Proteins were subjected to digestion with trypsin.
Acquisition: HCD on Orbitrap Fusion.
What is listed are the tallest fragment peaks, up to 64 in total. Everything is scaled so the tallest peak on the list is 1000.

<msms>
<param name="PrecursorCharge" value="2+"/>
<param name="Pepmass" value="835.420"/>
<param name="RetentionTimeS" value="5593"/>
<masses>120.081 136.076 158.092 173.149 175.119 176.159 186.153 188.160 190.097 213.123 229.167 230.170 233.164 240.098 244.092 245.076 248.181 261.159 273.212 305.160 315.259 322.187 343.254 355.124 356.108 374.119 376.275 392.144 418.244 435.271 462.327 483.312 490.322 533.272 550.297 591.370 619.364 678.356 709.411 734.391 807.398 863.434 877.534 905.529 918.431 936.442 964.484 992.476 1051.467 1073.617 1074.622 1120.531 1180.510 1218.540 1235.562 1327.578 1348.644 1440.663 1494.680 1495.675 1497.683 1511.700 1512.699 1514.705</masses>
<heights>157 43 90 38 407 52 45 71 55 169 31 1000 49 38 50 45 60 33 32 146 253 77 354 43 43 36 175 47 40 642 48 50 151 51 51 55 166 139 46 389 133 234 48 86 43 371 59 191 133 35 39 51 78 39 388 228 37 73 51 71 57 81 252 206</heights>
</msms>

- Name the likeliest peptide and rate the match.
  (tmt)-LFEDEEQDLFR
Match probability: 0.99
Alternatives: nothing close

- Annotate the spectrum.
  120.081 = immonium F, 158.092 = y1-NH3, 175.119 = y1, 230.170 = whole tag, 233.164 = int. LF-CO, 244.092 = int. QD, 245.076 = int. ED, 261.159 = int. LF, 305.160 = y2-NH3, 315.259 = a1, 322.187 = y2, 343.254 = b1, 356.108 = int. EDE-H2O, 374.119 = int. EDE, 392.144 = int. FED, 418.244 = y3-NH3, 435.271 = y3, 462.327 = a2, 490.322 = b2, 533.272 = y4-NH3, 550.297 = y4, 591.370 = a3, 619.364 = b3, 678.356 = y5, 734.391 = b4, 807.398 = y6, 863.434 = b5, 918.431 = y7-H2O, 936.442 = y7, 964.484 = a6, 992.476 = b6, 1051.467 = y8, 1120.531 = b7, 1180.510 = y9, 1218.540 = b8-NH3, 1235.562 = b8, 1327.578 = y10, 1348.644 = b9

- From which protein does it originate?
  AT21416p (Past1, Q8T8W3), residues 273 to 283.